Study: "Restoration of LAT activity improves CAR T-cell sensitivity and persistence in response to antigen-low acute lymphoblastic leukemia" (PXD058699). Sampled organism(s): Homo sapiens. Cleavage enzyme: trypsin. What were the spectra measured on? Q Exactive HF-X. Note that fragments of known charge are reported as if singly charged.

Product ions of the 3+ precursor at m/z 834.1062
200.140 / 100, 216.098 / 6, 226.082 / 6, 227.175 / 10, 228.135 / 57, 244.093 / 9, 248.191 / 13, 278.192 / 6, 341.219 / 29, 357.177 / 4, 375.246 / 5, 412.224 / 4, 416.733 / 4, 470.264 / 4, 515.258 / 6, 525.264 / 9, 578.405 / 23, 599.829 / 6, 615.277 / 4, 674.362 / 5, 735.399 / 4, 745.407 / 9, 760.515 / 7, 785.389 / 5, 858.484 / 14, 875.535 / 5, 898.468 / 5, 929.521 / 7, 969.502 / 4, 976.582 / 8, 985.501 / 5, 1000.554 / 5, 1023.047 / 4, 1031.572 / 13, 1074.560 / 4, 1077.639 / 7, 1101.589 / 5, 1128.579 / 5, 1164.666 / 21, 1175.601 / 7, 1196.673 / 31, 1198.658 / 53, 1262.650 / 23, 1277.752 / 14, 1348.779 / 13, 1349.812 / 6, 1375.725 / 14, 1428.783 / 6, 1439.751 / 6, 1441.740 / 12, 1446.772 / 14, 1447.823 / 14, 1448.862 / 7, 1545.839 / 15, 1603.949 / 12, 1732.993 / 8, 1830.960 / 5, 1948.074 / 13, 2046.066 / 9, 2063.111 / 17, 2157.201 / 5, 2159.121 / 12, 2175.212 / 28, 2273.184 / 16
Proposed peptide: NIINSQEGVVALSTTDIS(+79.97)PAR(+6.02)PK(+4.03)
Probability correct: 99%
Molecular formula: C97[13C]6H173[2H]4N30O39P | Calculated mass: 2499.2979 Da | Mass error: -0.5 ppm | Share of listed intensity explained: 66% | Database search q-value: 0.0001 | Protein: PCNA-interacting partner (PARPBP, Q9NWS1) | Residues whose order the peaks leave open: N1-I2, S5-Q6, E7-V9, T15-D16, P19-R21, P22-K23
Fragment ions: y2 (248.191), y5 (578.405), y6 (745.407), y7 (858.484), y9 (1074.560), y10 (1175.601), y11 (1262.650), y12 (1375.725), y13 (1446.772), y14 (1545.839), y17 (1830.960), y19 (2046.066), y21 (2273.184), b2 (228.135), b3 (341.219), y7-H3PO4 (760.515), y8-H3PO4 (875.535), y9-H3PO4 (976.582), y10-H3PO4 (1077.639), y11-H3PO4 (1164.666), y12-H3PO4 (1277.752), y13-H3PO4 (1348.779), y16-H3PO4 (1603.949), y17-H3PO4 (1732.993), y19-H3PO4 (1948.074), y20-H3PO4^2 (1031.572), y21-H3PO4 (2175.212), y21-NH3^2 (1128.579), b5-NH3 (525.264), a2 (200.140), int SQ (216.098), int II (227.175)